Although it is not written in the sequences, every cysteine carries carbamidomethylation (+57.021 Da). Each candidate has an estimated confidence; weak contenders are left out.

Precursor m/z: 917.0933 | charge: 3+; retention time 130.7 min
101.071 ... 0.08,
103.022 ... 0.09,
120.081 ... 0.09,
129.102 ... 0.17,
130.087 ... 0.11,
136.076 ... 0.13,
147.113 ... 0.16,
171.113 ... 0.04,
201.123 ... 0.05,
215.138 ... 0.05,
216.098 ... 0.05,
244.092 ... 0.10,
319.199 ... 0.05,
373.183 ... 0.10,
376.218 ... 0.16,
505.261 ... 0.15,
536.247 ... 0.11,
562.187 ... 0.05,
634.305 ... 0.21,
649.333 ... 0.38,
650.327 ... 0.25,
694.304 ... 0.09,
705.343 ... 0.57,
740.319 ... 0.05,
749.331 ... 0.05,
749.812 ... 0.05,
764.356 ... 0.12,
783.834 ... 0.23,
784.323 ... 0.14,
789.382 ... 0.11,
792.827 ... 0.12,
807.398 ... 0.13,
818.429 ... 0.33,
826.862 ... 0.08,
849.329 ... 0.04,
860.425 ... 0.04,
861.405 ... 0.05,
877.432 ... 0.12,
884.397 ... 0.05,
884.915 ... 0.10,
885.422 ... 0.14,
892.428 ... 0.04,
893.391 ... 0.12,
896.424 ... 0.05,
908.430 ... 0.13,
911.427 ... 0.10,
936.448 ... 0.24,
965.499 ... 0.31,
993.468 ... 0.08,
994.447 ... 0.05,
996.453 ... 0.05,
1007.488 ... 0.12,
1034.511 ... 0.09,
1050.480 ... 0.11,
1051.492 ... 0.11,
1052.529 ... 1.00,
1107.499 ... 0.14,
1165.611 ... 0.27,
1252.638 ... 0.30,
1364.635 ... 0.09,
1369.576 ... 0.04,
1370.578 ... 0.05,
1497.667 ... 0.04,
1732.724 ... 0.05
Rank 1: SERYIGTEGGGM(ox)DQSISFLAEEGTAK
Posterior probability: 0.99
Runners-up: none close
Elemental formula: C115H181N31O45S | Intensity explained: 77% | Cleavages seen: 20 of 25 | Protein match: N-acetylgalactosamine kinase (GALK2, Q01415)
Matched peaks: 1052.529: y10, 705.343: y7, 649.333: b5, 818.429: y8, 965.499: y9, 1252.638: y12, 1165.611: y11, 936.448: b8, 783.834: b15-H2O++, 634.305: y6, 129.102: y1-H2O, 376.218: y4, 147.113: y1, 505.261: y5, 1107.499: b11, 784.323: b15-NH3++, 136.076: immonium Y, 807.398: b7, 792.827: b15++, 789.382: b7-H2O, 1051.492: b10 M+1, 1050.480: b10, 536.247: b4, 130.087: y1-NH3, 911.427: prec-NH3+++, 373.183: b3, 244.092: internal DQ, 120.081: immonium F, 1034.511: y10-H2O, 993.468: b9, 101.071: immonium Q, 1370.578: b13 M+1, 319.199: y3, 201.123: y2-NH3, 740.319: b14-H2O++, 749.331: b14++, 216.098: internal QS, 1369.576: b13, 171.113: internal IG

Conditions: The material is from Homo sapiens. Experimental condition: method: Q Exactive, LC-MS/MS. The proteins had been digested by trypsin. Fragmentation used: HCD.